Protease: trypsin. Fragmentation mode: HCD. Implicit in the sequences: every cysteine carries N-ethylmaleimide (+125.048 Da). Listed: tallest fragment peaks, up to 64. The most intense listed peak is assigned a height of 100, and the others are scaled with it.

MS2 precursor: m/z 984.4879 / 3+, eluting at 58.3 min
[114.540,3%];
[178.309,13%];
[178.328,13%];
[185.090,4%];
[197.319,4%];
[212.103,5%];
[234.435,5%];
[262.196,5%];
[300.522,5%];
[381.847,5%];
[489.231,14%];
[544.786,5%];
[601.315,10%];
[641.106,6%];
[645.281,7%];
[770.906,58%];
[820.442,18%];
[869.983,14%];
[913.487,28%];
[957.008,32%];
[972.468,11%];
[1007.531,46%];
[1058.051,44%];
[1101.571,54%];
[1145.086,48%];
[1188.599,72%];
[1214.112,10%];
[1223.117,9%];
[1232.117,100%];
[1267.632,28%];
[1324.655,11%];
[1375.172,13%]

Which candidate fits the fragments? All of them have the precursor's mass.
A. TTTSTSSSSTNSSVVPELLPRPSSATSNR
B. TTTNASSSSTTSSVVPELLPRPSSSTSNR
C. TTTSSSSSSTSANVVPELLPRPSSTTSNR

B = TTTNASSSSTTSSVVPELLPRPSSSTSNR.

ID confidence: confident
Peak assignments:
  185.090 b2-H2O
  489.231 b5
  601.315 y11²⁺
  645.281 b7-H2O
  770.906 y14²⁺
  820.442 y15²⁺
  869.983 y16²⁺
  913.487 y17²⁺
  957.008 y18²⁺
  1007.531 y19²⁺
  1058.051 y20²⁺
  1101.571 y21²⁺
  1145.086 y22²⁺
  1188.599 y23²⁺
  1223.117 y24-H2O²⁺
  1232.117 y24²⁺
  1267.632 y25²⁺
  1324.655 y26²⁺
  1375.172 y27²⁺